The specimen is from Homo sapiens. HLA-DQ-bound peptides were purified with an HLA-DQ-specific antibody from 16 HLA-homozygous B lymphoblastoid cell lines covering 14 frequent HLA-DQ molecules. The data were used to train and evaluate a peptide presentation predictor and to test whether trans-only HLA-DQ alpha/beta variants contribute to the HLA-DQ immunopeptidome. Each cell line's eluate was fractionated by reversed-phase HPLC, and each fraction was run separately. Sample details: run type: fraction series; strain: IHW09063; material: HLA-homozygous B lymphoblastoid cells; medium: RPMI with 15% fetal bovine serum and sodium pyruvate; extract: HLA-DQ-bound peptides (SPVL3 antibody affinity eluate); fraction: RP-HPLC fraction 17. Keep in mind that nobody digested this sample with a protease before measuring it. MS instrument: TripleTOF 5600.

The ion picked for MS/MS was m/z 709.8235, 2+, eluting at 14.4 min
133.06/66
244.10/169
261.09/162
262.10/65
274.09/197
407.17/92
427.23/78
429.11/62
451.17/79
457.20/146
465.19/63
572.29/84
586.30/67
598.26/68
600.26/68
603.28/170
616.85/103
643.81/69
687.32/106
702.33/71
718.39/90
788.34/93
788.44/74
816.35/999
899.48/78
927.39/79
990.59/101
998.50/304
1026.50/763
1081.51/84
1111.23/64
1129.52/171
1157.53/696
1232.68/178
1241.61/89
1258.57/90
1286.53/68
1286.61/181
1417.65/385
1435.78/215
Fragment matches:
y1+: 133.06
y2-H2O+: 244.10
int ME: 261.09
y2+: 262.10
b9++: 457.20
a6+: 572.29
b6+: 600.26
y5+: 603.28
b12++: 643.81
b7+: 687.32
b8+: 816.35
a10+: 998.50
b10+: 1026.50
a11+: 1129.52
b11+: 1157.53
a12+: 1258.57
b12+: 1286.61
Best match: DDGRGVSEPLMEN
Certainty: confident
Alternative assignments: -
PTMs: none
Monoisotopic mass: 1417.6144 Da
Precursor error: +12.7 ppm
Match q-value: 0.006